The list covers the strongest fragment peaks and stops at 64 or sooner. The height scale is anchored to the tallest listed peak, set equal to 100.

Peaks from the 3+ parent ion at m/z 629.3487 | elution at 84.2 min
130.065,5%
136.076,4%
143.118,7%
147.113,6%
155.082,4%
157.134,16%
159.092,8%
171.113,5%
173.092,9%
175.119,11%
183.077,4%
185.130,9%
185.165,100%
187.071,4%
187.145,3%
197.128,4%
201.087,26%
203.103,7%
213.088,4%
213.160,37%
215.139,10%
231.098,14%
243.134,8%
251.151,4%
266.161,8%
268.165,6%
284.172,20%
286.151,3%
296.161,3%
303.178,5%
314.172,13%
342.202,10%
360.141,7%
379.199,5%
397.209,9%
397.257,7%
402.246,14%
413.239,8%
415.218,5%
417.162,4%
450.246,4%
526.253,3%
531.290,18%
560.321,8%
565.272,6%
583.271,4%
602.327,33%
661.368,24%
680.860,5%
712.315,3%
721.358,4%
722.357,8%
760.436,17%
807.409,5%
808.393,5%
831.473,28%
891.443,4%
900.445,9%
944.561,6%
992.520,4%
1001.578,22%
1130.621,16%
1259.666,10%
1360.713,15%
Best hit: VIEAITEEGLAVTYLHK
Confidence: confident, 99%
Formula: C86H140N20O27; Calculated monoisotopic mass: 1885.0197 Da; Precursor error: +2.4 ppm; Share of listed intensity explained: 74%; Backbone bonds with an ion: 15 of 16; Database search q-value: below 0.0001; Protein: Valine--tRNA ligase (valS, A1B4H8)
Fragment ions:
130.065,5% [?]
136.076,4% [Imm-Y]
143.118,7% [internal GL-CO]
147.113,6% [y1]
155.082,4% [?]
157.134,16% [internal AI-CO]
159.092,8% [?]
171.113,5% [internal GL]
173.092,9% [internal EA-CO]
175.119,11% [?]
183.077,4% [internal EA-H2O]
185.130,9% [internal AI]
185.165,100% [a2]
187.071,4% [internal EG]
187.145,3% [internal IT-CO]
197.128,4% [internal IT-H2O]
201.087,26% [internal EA]
203.103,7% [internal TE-CO]
213.088,4% [internal TE-H2O]
213.160,37% [b2]
215.139,10% [internal IT]
231.098,14% [internal TE]
243.134,8% [internal IE]
251.151,4% [internal LH]
266.161,8% [y2-H2O]
268.165,6% [?]
284.172,20% [y2]
286.151,3% [?]
296.161,3% [internal IEA-H2O]
303.178,5% [?]
314.172,13% [internal IEA]
342.202,10% [b3]
360.141,7% [internal TEE]
379.199,5% [?]
397.209,9% [?]
397.257,7% [y3]
402.246,14% [?]
413.239,8% [b4]
415.218,5% [internal EAIT]
417.162,4% [internal TEEG]
450.246,4% [?]
526.253,3% [?]
531.290,18% [?]
560.321,8% [y4]
565.272,6% [?]
583.271,4% [?]
602.327,33% [?]
661.368,24% [y5]
680.860,5% [y12^2+]
712.315,3% [?]
721.358,4% [?]
722.357,8% [?]
760.436,17% [y6]
807.409,5% [?]
808.393,5% [?]
831.473,28% [y7]
891.443,4% [?]
900.445,9% [?]
944.561,6% [y8]
992.520,4% [?]
1001.578,22% [y9]
1130.621,16% [y10]
1259.666,10% [y11]
1360.713,15% [y12]

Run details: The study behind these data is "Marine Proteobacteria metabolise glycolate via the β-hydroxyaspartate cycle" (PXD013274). organism=Paracoccus denitrificans PD1222. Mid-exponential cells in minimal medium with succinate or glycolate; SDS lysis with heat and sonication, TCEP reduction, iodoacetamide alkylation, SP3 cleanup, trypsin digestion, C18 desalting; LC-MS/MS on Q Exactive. Conditions of this sample: strain: PD1222; material: cells; time: mid-exponential phase; extract: SDS lysate, tryptic peptides (SP3). Proteolysis: trypsin. Mass spectrometer: Q Exactive.